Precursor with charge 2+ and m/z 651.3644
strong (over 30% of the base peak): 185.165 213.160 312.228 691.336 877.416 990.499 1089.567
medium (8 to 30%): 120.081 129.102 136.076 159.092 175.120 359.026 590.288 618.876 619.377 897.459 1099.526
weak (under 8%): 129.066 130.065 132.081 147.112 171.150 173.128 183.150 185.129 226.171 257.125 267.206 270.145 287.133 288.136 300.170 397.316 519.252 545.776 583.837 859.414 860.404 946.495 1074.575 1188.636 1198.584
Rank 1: IVVLWTANTER
Confidence: 0.99
Formula: C59H96N16O17 | Monoisotopic mass: 1300.7139 Da | Mass error: +0.2 ppm | Backbone bonds with an ion: 8 of 10 | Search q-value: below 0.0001 | Source protein: inositol-3-phosphate synthase (LOC543809, A0A3Q7GNM9) | Location: 225-235 | Species: Solanum lycopersicum | Observed mass: 1300.714 Da | Order not shown by the fragments: N8-E10
Interpreted peaks: 159.092 imm. W, 175.120 y1, 185.165 a2, 213.160 b2, 287.133 y2-NH3, 288.136 int. WT, 300.170 int. LW, 312.228 b3, 519.252 y4, 590.288 y5, 691.336 y6, 877.416 y7, 990.499 y8, 1089.567 y9, 1188.636 y10
Likely co-fragmented peptide: AGQIVTWVSDPMHGNTIK (3+, m/z 652.00): 129.066 b2, 147.112 y1, 257.125 b3, 897.459 y8, 1099.526 y10, 1198.584 y11

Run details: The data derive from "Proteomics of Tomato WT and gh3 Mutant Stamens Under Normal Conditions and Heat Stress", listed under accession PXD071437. Source species: Solanum lycopersicum. Protein cleavage by trypsin. The experiment used Q Exactive as its mass spectrometer.